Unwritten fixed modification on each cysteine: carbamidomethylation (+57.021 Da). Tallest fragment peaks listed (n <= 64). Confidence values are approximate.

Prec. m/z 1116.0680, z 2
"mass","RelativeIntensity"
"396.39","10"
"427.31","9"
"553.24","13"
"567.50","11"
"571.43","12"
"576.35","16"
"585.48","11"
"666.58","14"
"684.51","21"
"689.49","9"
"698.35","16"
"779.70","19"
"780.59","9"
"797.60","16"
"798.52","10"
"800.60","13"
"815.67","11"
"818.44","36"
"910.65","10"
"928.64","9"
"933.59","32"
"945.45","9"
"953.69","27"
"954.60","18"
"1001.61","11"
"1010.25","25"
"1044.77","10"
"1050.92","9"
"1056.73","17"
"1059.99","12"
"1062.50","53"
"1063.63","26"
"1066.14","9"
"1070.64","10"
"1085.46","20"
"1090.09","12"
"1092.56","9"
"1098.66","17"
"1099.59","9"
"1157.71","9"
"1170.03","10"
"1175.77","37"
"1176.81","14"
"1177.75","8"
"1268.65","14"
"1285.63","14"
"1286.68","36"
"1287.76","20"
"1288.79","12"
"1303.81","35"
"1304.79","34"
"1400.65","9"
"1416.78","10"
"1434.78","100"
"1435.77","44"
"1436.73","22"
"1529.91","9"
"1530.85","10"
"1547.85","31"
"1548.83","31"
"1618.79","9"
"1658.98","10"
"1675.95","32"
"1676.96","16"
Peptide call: LVITEGALMQLEDELYEHK
Confidence in the match: 0.99
Molecular formula: C99H159N23O33S; Explained intensity: 69%; Bonds covered: 14 of 18; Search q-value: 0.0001; Protein match: Large ribosomal subunit protein uL4m (Tb11.02.3810, Q385G8); Order taken from the database: L1-V2, Y16-K19
Ions assigned:
396.39 → y3-NH3
427.31 → b4
576.35 → y4
585.48 → a6
666.58 → b7-H2O
684.51 → b7
689.49 → y5
797.60 → b8
798.52 → b8 isotope
818.44 → y6
910.65 → b9-H2O
928.64 → b9
933.59 → y7
953.69 → y16++
1010.25 → y17++
1056.73 → b10
1062.50 → y8
1063.63 → y8 isotope
1157.71 → y9-H2O
1175.77 → y9
1176.81 → y9 isotope
1286.68 → y10-NH3
1287.76 → y10-NH3 isotope
1303.81 → y10
1304.79 → y10 isotope
1416.78 → y11-H2O
1434.78 → y11
1435.77 → y11 isotope
1530.85 → y12-NH3
1547.85 → y12
1548.83 → y12 isotope
1618.79 → y13
1675.95 → y14
1676.96 → y14 isotope

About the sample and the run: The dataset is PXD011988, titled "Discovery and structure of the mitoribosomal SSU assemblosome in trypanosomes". This one is from Trypanosoma brucei brucei TREU927. Sample details: strain: TREU927; material: affinity-purified mitoribosomal small subunit assembly intermediate. Proteins were subjected to digestion with trypsin. Data acquired on LTQ Orbitrap Elite. Fragment m/z values are accurate only to about 0.5.